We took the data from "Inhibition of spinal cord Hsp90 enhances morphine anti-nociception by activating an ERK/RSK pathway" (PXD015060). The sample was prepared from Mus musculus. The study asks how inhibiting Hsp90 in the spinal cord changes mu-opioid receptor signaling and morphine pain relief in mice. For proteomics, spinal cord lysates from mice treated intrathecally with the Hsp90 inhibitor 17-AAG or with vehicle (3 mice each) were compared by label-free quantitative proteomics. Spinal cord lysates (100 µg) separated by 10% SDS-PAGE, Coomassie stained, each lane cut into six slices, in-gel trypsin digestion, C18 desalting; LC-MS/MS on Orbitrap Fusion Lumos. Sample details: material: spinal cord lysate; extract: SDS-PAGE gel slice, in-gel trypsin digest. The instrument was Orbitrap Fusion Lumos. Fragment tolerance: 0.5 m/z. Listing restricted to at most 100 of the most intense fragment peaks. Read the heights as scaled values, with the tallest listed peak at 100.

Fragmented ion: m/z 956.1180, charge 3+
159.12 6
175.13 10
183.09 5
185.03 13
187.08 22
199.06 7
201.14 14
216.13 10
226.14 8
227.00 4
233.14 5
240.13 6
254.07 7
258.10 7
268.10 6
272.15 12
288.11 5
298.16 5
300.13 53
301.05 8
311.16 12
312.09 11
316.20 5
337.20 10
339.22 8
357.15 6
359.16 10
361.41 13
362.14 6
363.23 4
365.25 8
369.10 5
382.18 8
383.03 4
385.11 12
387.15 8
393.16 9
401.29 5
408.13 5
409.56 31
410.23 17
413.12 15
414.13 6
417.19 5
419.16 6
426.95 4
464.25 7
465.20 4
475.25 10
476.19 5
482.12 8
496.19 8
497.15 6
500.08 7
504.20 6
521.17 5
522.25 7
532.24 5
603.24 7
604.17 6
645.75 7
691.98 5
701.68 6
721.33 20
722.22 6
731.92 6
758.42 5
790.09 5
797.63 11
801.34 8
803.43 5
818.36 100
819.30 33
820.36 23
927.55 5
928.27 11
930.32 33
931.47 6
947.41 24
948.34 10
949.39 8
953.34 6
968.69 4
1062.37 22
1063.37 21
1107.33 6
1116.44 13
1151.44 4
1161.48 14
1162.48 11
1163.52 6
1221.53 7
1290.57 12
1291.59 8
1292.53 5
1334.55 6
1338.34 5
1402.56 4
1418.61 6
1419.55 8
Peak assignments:
| m/z | ion |
|---|---|
| 159.12 | imm. W |
| 175.13 | y_1+ |
| 185.03 | b_2+ |
| 288.11 | y_2+ |
| 300.13 | b_3+ |
| 359.16 | y_3+ |
| 361.41 | y_6++ |
| 385.11 | a_4+ |
| 409.56 | y_7++ |
| 413.12 | b_4+ |
| 482.12 | b_5-H3PO4+ |
| 496.19 | y_4+ |
| 645.75 | y_11++ |
| 721.33 | y_6+ |
| 722.22 | y_6+ iso1 |
| 801.34 | y_7-NH3+ |
| 818.36 | y_7+ |
| 819.30 | y_7+ iso1 |
| 930.32 | y_8-NH3+ |
| 931.47 | y_8-NH3+ iso1 |
| 947.41 | y_8+ |
| 948.34 | y_8+ iso1 |
| 1062.37 | y_9+ |
| 1161.48 | y_10+ |
| 1162.48 | y_10+ iso1 |
| 1290.57 | y_11+ |
| 1291.59 | y_11+ iso1 |
| 1418.61 | y_12+ |
Potential peptides:
#1 [Acetyl]-AADIS[Phospho]QWAGPLCLQEVDEPPQHALR (prob. 99%)
PTMs: acetylation on the N-terminus and phosphorylation on S5
Chemical formula: C122H189N34O42PS
Precursor error: +5.7 ppm
Protein: Phosphatidylethanolamine-binding protein 1 (Pebp1, P70296)
Taxon: Mus musculus
Neutral mass: 2865.332 Da